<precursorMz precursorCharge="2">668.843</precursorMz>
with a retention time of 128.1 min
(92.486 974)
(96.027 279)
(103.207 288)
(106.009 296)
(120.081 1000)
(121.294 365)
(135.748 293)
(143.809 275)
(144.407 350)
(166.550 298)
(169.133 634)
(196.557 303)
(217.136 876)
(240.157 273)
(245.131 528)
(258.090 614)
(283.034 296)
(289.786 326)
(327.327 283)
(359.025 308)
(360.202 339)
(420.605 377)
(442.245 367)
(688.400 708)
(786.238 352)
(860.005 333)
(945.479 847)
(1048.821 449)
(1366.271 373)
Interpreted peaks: imm. F 120.08, a2 217.14, y8 945.48, y6 688.40, b2 245.13
Possible sequences:
#1 LMFPC[Carbamidomethyl]PFSPLK: high
Calculated mass: 1335.6719 Da
Explained intensity: 30%
Bonds covered: 3 of 10
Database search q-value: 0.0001
Neutral mass: 1335.671 Da
Stretches of unproven order: L1-M2, P4-C5, P6-K11

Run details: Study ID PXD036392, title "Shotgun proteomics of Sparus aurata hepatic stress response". The sample comes from Sparus aurata. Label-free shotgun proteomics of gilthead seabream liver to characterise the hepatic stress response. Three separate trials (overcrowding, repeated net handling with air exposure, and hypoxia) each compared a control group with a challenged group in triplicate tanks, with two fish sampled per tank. The sample: material: liver; trial: net handling; time: 45 days. Digestion protease: trypsin. Instrument used: Q Exactive.